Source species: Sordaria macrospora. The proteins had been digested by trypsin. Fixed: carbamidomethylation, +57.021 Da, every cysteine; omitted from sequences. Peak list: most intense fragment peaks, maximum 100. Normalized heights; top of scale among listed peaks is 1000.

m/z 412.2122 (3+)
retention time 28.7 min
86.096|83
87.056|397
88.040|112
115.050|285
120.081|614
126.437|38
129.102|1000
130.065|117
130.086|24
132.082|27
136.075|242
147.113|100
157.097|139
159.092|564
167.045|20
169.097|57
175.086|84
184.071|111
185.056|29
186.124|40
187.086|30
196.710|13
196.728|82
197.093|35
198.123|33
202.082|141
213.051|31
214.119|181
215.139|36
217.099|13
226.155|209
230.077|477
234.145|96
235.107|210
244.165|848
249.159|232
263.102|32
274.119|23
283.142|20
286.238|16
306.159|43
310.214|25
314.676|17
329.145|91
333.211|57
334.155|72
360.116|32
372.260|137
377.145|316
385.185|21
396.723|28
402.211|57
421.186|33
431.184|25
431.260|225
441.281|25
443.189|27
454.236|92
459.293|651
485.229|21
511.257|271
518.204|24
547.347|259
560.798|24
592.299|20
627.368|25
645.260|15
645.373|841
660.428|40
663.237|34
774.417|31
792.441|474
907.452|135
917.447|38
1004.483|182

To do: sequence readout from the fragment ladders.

In neutral form, the 3+ precursor at m/z 412.2122 has a mass of 1233.615 Da.

With water plus a proton (19.018) as the starting point, the y ladder from the C-terminus reads:
y1 147.113: +128.095 = K
y2 244.165: +97.052 = P
y3 372.260: +128.095 = K
y4 459.293: +87.033 = S
y5 645.373: +186.080 = W
y6 792.441: +147.068 = F
Step from the final y ion to the whole peptide (MH+): 442.18 = a stretch that the mass alone does not identify

b series | from N-terminus | start H+ (1.007):
b 115.050: +114.043 = perhaps N, or G + G
b 214.119: +99.069 = V
b 443.189: +229.070 = a gap that may be D + N (this step gives no order)

Result: <gap 114.043>V<gap 229.070>FWSKPK, incomplete where a mass is shown.

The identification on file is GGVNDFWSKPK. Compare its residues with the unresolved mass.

Gap 114.043 -> GG (114.043)
Gap 229.070 -> ND (229.070)
Total: 1233.614 Da calculated, 1233.615 Da from the precursor.

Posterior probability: 0.99
Peak annotations:
y1	147.113
y2	244.165
y3	372.260
y4	459.293
y5	645.373
y6	792.441
y6++	396.723
y7++	454.236
y8++	511.257
y9++	560.798
b2	115.050
b3	214.119
b5	443.189
y1-H2O	129.102
y1-NH3	130.086
y2-H2O	226.155
y4-H2O	441.281
y5-NH3++	314.676
y8-NH3	1004.483
a2	87.056
a3	186.124
int GV	157.097
int ND-CO	202.082
int ND	230.077
int DF-CO	235.107
int DF	263.102
int WS	274.119
int FW-CO	306.159
int VND	329.145
int FW	334.155
int NDF	377.145
int WSK	402.211
int FWS	421.186
immonium D	88.040
immonium F	120.081
immonium W	159.092